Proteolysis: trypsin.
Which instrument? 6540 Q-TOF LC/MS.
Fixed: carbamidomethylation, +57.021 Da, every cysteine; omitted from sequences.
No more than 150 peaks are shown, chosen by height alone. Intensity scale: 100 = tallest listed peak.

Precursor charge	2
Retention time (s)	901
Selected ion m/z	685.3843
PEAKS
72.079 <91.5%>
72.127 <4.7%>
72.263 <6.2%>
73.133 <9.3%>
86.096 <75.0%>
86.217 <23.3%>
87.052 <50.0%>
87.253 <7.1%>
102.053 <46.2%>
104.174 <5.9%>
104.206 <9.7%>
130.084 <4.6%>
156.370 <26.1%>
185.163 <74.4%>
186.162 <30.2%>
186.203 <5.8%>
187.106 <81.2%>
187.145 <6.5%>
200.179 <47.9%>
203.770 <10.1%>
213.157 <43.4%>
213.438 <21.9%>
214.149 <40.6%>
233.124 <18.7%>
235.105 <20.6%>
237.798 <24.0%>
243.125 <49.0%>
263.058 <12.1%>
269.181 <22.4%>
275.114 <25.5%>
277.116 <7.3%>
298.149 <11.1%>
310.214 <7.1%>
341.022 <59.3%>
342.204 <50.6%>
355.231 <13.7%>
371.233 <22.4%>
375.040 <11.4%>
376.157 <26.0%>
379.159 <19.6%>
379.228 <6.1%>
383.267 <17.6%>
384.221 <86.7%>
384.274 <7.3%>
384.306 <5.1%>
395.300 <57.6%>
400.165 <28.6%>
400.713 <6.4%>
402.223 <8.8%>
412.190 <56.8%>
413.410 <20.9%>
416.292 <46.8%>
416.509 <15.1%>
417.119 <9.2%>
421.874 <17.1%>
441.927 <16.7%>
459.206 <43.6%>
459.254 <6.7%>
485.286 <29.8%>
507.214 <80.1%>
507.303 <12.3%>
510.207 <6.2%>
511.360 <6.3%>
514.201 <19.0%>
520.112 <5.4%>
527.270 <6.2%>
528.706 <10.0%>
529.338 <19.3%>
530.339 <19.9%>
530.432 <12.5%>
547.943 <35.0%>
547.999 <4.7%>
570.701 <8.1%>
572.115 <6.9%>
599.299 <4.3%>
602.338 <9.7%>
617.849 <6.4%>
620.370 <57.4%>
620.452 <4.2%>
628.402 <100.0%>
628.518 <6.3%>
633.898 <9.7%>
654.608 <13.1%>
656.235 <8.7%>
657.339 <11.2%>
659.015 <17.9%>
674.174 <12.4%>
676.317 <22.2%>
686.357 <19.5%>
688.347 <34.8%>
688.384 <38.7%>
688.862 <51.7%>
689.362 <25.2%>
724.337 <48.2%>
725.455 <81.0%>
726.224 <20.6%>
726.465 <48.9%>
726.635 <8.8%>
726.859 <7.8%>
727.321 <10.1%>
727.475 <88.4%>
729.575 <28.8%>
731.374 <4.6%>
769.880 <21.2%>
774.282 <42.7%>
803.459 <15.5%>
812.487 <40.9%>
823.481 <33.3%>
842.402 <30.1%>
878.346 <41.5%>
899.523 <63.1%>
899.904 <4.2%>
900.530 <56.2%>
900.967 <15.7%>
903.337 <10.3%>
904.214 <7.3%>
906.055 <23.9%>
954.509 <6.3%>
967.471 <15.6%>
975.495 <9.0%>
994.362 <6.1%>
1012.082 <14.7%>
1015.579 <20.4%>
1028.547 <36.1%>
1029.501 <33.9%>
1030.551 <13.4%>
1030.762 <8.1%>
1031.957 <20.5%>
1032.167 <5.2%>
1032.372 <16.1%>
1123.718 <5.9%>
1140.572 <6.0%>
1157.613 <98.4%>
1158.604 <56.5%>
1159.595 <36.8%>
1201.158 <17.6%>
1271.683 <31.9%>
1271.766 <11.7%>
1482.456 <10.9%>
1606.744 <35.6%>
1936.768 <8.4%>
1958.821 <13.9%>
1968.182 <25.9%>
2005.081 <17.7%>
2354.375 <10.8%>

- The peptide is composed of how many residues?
  Number of residues: 13.

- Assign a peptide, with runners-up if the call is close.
  VLEESSPVLVAAR [99%]

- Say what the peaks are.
  imm V 72.079, imm L/I 86.096, imm E 102.053, a2 185.163, b2 213.157, b3 342.204, int(LVAA) 355.231, int(LEES) 459.206, y5 529.338, y6 628.402, b7-H2O 724.337, y7 725.455, y8 812.487, y9 899.523, y9 13C 900.530, b9 954.509, y10 1028.547, y11-NH3 1140.572, y11 1157.613